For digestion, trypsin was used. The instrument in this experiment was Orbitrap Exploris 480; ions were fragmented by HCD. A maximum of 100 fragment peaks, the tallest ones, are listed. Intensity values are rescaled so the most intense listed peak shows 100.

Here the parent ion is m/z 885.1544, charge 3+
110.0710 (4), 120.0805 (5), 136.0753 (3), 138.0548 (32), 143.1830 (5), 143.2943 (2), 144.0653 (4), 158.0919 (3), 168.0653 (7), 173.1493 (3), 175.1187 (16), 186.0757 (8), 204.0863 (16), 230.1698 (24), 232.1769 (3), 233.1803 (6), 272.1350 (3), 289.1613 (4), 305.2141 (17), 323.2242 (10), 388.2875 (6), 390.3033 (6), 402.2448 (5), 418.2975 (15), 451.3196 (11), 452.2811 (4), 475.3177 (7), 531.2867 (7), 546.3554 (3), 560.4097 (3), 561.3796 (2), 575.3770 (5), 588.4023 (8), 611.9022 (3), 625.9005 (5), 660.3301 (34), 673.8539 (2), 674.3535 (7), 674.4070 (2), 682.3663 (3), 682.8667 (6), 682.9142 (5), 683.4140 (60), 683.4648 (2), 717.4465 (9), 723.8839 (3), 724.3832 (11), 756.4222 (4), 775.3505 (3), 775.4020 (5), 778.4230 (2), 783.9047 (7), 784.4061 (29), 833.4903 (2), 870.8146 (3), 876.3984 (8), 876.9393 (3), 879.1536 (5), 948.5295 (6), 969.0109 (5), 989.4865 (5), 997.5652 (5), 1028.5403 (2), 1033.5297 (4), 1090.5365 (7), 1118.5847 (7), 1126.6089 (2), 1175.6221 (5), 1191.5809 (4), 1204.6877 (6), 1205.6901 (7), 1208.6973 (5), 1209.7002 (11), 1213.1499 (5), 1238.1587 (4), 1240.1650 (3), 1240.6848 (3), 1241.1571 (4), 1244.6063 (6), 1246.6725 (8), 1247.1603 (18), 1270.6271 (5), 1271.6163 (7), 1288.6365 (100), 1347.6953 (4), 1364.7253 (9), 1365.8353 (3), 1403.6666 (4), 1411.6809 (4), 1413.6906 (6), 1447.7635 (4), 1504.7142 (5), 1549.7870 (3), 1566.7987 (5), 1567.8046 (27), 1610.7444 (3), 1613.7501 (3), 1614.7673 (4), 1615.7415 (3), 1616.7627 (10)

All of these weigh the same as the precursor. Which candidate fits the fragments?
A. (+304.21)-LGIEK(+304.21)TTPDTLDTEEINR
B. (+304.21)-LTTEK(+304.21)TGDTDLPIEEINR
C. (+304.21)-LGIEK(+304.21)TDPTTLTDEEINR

Chosen: C ((+304.21)-LGIEK(+304.21)TDPTTLTDEEINR). b and y ions with a match: 22 for A, 10 for B and 26 for C.

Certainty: 0.99
Fragment ions:
* 158.0919 = y1-NH3
* 175.1187 = y1
* 272.1350 = y2-NH3
* 289.1613 = y2
* 305.2141 = intact tag
* 390.3033 = a1
* 402.2448 = y3
* 418.2975 = b1
* 475.3177 = b2
* 531.2867 = y4
* 560.4097 = a3
* 575.3770 = b5++
* 588.4023 = b3
* 625.9005 = b6++
* 660.3301 = y5
* 674.4070 = b7-H2O++
* 683.4140 = b7++
* 717.4465 = b4
* 775.3505 = y6
* 778.4230 = internal-EK(+304.21)TD
* 876.3984 = y7
* 879.1536 = prec-H2O+++
* 969.0109 = y14++
* 989.4865 = y8
* 997.5652 = b13++
* 1033.5297 = y15++
* 1090.5365 = y9
* 1118.5847 = y17++
* 1126.6089 = b15++
* 1191.5809 = y10
* 1240.1650 = b17++
* 1270.6271 = y11-H2O
* 1271.6163 = y11-NH3
* 1288.6365 = y11
* 1403.6666 = y12
* 1504.7142 = y13